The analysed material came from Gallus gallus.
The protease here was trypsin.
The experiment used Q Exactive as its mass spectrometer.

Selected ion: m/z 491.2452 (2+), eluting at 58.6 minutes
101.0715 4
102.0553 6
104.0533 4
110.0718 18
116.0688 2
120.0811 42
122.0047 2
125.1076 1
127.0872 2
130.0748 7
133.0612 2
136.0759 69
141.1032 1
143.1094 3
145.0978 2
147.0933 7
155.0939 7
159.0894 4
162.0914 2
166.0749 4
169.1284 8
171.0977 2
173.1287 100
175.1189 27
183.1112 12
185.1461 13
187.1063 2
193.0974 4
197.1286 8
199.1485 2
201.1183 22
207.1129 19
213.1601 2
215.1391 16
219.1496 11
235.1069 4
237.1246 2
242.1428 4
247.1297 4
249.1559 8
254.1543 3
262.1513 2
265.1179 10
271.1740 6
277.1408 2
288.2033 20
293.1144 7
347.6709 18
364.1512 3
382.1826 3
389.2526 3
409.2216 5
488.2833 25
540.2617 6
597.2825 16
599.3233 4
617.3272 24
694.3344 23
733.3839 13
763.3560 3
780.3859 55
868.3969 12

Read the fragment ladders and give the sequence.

The 2+ precursor ion, m/z 491.2452, has neutral mass 980.476 Da.

From a start of water plus a proton (19.018), the y ions read from the C-terminal end:
y1 175.1189: +156.1011 = R
y2 262.1513: +87.0324 = S
y3 409.2216: +147.0703 = F
y4 540.2617: +131.0401 = M
y5 597.2825: +57.0208 = G
y6 694.3344: +97.0519 = P
y8 868.3969: +174.0625 = a gap consistent with S + S
Beyond the last y ion, up to the whole peptide (MH+): 113.09 = L/I

Reading, N- to C-terminus: L<174.0625>PGMFSR (unresolved stretches are given as masses). Each L may be isoleucine.

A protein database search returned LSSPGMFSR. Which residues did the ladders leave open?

- SS: calculated 174.064, observed 174.0625
Whole peptide: calculated 980.475 Da, measured 980.476.

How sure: 0.99
Assignments: 175.1189: y1, 262.1513: y2, 409.2216: y3, 540.2617: y4, 597.2825: y5, 694.3344: y6, 347.6709: y6²⁺, 868.3969: y8, 763.3560: y7-H2O, 382.1826: y7-H2O²⁺, 183.1112: b2-H2O, 173.1287: a2, 104.0533: immonium M, 120.0811: immonium F